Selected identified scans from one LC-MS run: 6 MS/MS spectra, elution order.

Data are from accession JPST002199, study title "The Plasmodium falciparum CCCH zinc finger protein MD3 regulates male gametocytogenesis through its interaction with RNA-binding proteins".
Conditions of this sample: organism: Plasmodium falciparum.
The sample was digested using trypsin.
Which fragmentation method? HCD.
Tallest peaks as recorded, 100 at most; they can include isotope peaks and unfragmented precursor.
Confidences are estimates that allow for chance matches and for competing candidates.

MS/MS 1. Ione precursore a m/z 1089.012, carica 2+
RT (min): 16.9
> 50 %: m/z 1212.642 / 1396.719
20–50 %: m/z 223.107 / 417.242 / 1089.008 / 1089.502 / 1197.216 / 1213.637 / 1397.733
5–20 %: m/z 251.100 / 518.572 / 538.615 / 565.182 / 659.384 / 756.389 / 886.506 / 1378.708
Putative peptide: SYSTNNNPSPNDNLNKGNVK, high
Modified residues: none
Calculated mass: 2176.0145 Da
Peak assignments: 223.107 [a2] | 251.100 [b2] | 417.242 [y4] | 659.384 [y6] | 886.506 [y8] | 1089.008 [precursor++] | 1089.502 [precursor++ M+1] | 1212.642 [y11] | 1213.637 [y11 M+1] | 1378.708 [y13-H2O] | 1396.719 [y13] | 1397.733 [y13 M+1]

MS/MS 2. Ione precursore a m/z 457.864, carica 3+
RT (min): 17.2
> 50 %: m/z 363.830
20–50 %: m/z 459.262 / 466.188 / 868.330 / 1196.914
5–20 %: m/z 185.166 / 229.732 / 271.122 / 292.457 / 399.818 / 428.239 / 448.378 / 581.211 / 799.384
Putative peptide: NNFKSAEDC[Carbamidomethyl]MR, high
Modified residues: carbamidomethylation on C9
Calculated mass: 1370.5707 Da
Peak assignments: 466.188 [y3] | 581.211 [y4] | 868.330 [y7]

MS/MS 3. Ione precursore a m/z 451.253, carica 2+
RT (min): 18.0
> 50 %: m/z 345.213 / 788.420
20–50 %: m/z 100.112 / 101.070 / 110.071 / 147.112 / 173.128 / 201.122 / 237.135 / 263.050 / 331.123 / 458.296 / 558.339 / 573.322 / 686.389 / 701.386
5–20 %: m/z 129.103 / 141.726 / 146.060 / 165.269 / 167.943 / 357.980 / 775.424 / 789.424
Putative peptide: ISQDIPTK, very high
Modified residues: none
Calculated mass: 900.4916 Da
Peak assignments: 101.070 [immonium Q] | 129.103 [y1-H2O] | 147.112 [y1] | 173.128 [a2] | 201.122 [b2] | 331.123 [SQD internal] | 345.213 [y3] | 458.296 [y4] | 573.322 [y5] | 701.386 [y6] | 788.420 [y7] | 789.424 [y7 M+1]

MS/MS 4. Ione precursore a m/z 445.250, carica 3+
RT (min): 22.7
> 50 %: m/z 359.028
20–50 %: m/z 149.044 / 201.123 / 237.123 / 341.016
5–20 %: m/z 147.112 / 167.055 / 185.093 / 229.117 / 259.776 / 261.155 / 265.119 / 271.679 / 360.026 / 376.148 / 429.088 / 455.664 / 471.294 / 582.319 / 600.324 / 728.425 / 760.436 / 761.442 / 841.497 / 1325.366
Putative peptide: VETYLKEPINK, very high
Modified residues: none
Calculated mass: 1332.7289 Da
Peak assignments: 147.112 [y1] | 201.123 [a2] | 229.117 [b2] | 261.155 [y2] | 471.294 [y4] | 582.319 [y5-H2O] | 600.324 [y5] | 728.425 [y6] | 841.497 [y7]

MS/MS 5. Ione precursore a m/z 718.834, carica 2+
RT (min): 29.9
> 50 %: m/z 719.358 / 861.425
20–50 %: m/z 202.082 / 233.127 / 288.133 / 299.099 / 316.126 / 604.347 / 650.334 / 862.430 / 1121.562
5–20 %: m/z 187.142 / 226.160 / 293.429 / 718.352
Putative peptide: SNNPYPNPMQFK, high
Modified residues: none
Calculated mass: 1435.6554 Da
Peak assignments: 202.082 [b2] | 288.133 [a3] | 299.099 [b3-NH3] | 316.126 [b3] | 650.334 [y5] | 861.425 [y7] | 862.430 [y7 M+1] | 1121.562 [y9]

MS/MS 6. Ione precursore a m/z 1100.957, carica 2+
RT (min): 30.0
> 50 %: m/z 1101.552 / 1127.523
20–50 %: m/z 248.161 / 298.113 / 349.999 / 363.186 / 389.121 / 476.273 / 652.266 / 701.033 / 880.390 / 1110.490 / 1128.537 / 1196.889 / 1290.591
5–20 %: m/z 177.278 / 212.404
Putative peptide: NNC[Carbamidomethyl]MNNYYPYNNYIDTK, high
Modified residues: carbamidomethylation on C3
Calculated mass: 2199.8990 Da
Peak assignments: 248.161 [y2] | 363.186 [y3] | 389.121 [b3] | 476.273 [y4] | 652.266 [PYNNY internal] | 1110.490 [y9-NH3] | 1127.523 [y9] | 1128.537 [y9 M+1] | 1290.591 [y10]